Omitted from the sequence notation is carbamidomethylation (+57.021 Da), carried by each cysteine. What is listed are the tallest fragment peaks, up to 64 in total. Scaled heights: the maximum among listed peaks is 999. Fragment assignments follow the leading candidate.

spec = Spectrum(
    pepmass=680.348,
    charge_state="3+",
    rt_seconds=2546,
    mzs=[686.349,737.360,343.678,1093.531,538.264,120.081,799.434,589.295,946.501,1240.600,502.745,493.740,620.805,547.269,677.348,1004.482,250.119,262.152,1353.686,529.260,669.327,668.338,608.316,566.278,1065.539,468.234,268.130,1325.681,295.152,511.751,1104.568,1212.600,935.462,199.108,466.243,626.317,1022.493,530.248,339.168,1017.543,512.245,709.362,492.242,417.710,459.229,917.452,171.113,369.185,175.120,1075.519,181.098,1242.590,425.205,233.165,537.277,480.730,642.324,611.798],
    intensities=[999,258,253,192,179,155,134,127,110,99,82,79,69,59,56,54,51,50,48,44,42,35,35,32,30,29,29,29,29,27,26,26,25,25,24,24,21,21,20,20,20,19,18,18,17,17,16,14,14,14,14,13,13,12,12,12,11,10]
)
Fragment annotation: 175.120 (y1 +R), 262.152 (y2 +S), 492.242 (y4 +TE), 589.295 (y5 +P), 295.152 (y5(2+)), 686.349 (y6 +P), 343.678 (y6(2+)), 799.434 (y7 +L), 946.501 (y8 +F), 1017.543 (y9 +A), 1104.568 (y10 +S), 466.243 (b4), 537.277 (b5 +A), 608.316 (b6 +A), 737.360 (b7 +E), 369.185 (b7(2+)), 417.710 (b8(2+) +P), 935.462 (b9 +T), 468.234 (b9(2+)), 1022.493 (b10 +S), 511.751 (b10(2+)), 1093.531 (b11 +A), 547.269 (b11(2+)), 1240.600 (b12 +F), 620.805 (b12(2+)), 1353.686 (b13 +L), 677.348 (b13(2+)), 668.338 (y6-H2O), 669.327 (y6-NH3), 917.452 (b9-H2O), 459.229 (b9-H2O(2+)), 1004.482 (b10-H2O), 502.745 (b10-H2O(2+)), 1075.519 (b11-H2O), 538.264 (b11-H2O(2+)), 611.798 (b12-H2O(2+)), 709.362 (a7), 1065.539 (a11), 1212.600 (a12), 171.113 (internal PT-CO), 181.098 (internal PT-H2O), 199.108 (internal PT), 425.205 (internal PPTE), 120.081 (F immonium)
Rank 1: RPPDAAEPTSAFLPPTESR [99%]
Theoretical neutral mass: 2038.0120 Da; Share of listed intensity explained: 90%; Source protein: C-Jun-amino-terminal kinase-interacting protein 1 (MAPK8IP1, Q9UQF2); Observed mass: 2038.022 Da

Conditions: Derived from Homo sapiens. For these spectra the fragmentation method was HCD.